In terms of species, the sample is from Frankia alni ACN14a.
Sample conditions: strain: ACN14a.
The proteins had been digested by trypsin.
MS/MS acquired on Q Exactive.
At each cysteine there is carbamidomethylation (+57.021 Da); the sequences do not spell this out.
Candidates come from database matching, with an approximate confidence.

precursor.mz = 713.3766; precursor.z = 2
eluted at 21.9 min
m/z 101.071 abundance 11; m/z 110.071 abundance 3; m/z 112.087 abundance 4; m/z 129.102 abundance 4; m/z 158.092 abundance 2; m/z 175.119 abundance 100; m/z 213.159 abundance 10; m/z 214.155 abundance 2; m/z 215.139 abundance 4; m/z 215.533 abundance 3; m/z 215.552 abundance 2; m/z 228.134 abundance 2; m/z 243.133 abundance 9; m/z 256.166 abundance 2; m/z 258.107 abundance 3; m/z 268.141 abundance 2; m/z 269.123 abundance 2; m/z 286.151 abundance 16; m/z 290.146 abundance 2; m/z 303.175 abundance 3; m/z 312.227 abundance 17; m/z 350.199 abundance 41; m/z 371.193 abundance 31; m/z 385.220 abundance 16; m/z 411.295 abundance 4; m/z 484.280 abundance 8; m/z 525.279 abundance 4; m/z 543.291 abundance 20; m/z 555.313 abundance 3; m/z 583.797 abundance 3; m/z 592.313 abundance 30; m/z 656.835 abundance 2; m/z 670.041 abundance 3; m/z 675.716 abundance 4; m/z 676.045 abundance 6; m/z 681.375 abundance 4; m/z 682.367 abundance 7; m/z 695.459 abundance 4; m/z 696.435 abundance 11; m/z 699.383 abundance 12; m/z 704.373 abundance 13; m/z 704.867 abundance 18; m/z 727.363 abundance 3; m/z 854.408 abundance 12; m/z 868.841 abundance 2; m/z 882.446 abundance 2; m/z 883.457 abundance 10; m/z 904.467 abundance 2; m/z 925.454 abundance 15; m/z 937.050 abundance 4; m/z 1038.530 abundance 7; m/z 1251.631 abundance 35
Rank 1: IEQIAGDRPGVDR
Assignment confidence: confident, 99%
Mods: none
Formula: C59H100N20O21
Calculated mass: 1424.7372 Da
Annotation: 175.119 (y(1)), 350.199 (y(6)²⁺), 1251.631 (b(12)), 371.193 (b(3)), 592.313 (y(11)²⁺), 543.291 (y(5)), 704.867 (precursor-NH3²⁺), 925.454 (y(9)-NH3), 704.373 (precursor-H2O²⁺), 699.383 (y(6)), 854.408 (y(8)-NH3), 101.071 (immonium Q), 883.457 (b(8)), 243.133 (b(2)), 484.280 (b(4)), 682.367 (y(6)-NH3), 1038.530 (y(10)-NH3), 215.139 (a(2)), 681.375 (y(6)-H2O), 525.279 (y(5)-H2O), 112.087 (immonium R-NH3), 727.363 (b(7)), 555.313 (b(5)), 583.797 (y(11)-NH3²⁺), 258.107 (int(EQ)), 656.835 (y(12)²⁺), 290.146 (y(2)), 158.092 (y(1)-NH3)